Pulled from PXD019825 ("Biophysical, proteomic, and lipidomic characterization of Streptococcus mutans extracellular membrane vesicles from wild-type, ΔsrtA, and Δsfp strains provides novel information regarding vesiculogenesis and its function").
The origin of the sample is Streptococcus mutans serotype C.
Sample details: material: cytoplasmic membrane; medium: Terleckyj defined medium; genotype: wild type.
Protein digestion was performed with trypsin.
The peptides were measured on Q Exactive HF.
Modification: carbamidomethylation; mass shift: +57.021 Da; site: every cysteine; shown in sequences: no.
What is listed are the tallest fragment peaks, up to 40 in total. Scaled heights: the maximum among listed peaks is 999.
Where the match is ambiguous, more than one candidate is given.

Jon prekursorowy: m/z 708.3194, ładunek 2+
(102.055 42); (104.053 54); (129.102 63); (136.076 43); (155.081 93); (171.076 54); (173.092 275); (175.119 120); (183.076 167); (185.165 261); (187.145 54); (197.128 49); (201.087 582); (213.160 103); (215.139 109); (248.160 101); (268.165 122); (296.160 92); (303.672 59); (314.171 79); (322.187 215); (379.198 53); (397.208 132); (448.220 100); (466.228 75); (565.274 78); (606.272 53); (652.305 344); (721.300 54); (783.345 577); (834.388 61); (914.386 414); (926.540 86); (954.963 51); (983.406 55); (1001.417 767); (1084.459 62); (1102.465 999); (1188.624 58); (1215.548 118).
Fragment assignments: y1 (175.119), y2 (322.187), y4 (565.274), y5 (652.305), y6 (783.345), y7 (914.386), y8 (1001.417), y9 (1102.465), y10 (1215.548), b2 (201.087), b3 (314.171), y8-H2O (983.406), y9-H2O (1084.459), b2-H2O (183.076), b3-H2O (296.160), b4-H2O (397.208), a1 (102.055), a2 (173.092), int. IT-CO (187.145), int. IT-H2O (197.128), int. IT (215.139), immonium M (104.053)
Best hit: EAITSMMSNEFR (prob. 99%)
Precursor mass error: +1.5 ppm
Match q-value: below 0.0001
Protein match: Glycerol-3-phosphate dehydrogenase [NAD(P)+] (gpsA, Q93D83)
Observed mass: 1414.624 Da
Residues the ladder does not order: E1-A2, N9-E10